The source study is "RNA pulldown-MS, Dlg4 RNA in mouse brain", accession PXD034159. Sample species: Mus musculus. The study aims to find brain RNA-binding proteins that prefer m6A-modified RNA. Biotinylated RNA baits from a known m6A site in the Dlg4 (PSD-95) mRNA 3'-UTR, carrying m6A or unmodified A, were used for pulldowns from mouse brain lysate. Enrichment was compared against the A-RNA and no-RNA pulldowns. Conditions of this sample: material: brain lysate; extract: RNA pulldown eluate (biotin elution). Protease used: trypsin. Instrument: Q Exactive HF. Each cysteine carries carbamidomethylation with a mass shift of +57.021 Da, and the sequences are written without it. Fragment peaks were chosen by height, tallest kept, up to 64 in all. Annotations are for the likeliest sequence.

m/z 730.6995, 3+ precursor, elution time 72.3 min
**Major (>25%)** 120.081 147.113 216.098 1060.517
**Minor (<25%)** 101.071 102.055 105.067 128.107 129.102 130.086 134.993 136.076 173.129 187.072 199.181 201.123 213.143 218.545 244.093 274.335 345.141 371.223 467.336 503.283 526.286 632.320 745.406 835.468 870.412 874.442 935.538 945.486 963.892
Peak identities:
147.113: y1
503.283: y4
632.320: y5
745.406: y6
874.442: y7
945.486: y8
1060.517: y9
216.098: b2
345.141: b3
870.412: b8
129.102: y1-H2O
130.086: y1-NH3
371.223: y3-H2O
173.129: int VT-CO
187.072: int DA
201.123: int VT
244.093: int EN
526.286: int PVTLD
101.071: immonium Q
102.055: immonium E
120.081: immonium F
Candidate sequences:
* SQEPVTLDFLDAELENEIK, probability 0.99
Modified residues: none
Elemental formula: C96H152N22O36
Precursor error: +1.2 ppm
Explained intensity: 77%
Bonds covered: 10 of 18
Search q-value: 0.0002
From protein: Voltage-dependent calcium channel subunit alpha-2/delta-1 (Cacna2d1, O08532)
Order not fixed by the main ion series: S1-Q2, P4-D8, F9-L10, N16-I18